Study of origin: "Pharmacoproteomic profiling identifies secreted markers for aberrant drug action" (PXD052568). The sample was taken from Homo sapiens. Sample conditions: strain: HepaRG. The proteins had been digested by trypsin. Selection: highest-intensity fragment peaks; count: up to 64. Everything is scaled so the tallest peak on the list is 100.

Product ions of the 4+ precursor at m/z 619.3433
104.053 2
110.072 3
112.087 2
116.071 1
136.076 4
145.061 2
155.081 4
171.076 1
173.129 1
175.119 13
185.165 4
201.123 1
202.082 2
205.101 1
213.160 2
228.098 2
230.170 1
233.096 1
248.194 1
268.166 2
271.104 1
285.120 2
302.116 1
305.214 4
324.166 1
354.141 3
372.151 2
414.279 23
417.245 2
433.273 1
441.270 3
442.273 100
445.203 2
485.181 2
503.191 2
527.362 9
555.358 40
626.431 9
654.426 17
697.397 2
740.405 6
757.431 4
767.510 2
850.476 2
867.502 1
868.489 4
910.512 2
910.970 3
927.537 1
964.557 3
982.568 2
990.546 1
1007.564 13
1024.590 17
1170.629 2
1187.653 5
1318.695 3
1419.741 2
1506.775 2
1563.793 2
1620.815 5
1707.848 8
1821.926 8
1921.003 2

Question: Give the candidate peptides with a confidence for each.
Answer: [TMTpro]-HIVLSGGSTMYPGLPSRLER [99%]

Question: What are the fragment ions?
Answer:
104.053 → immonium M
110.072 → immonium H
112.087 → immonium R-NH3
136.076 → immonium Y
145.061 → int. SG
155.081 → int. PG
173.129 → int. LS-CO
175.119 → y1
185.165 → int. IV-CO
201.123 → int. LS
202.082 → int. SGG
205.101 → int. TM-CO
213.160 → int. IV
233.096 → int. TM
268.166 → int. PGL
305.214 → whole tag
414.279 → a1
417.245 → y3
442.273 → b1
527.362 → a2
555.358 → b2
626.431 → a3
654.426 → b3
740.405 → y6-NH3
757.431 → y6
767.510 → b4
910.512 → y8-NH3
910.970 → y17^2
927.537 → y8
1007.564 → y9-NH3
1024.590 → y9
1170.629 → y10-NH3
1187.653 → y10
1318.695 → y11
1419.741 → y12
1506.775 → y13
1563.793 → y14
1620.815 → y15
1707.848 → y16

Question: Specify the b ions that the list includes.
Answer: b1, b2, b3 and b4.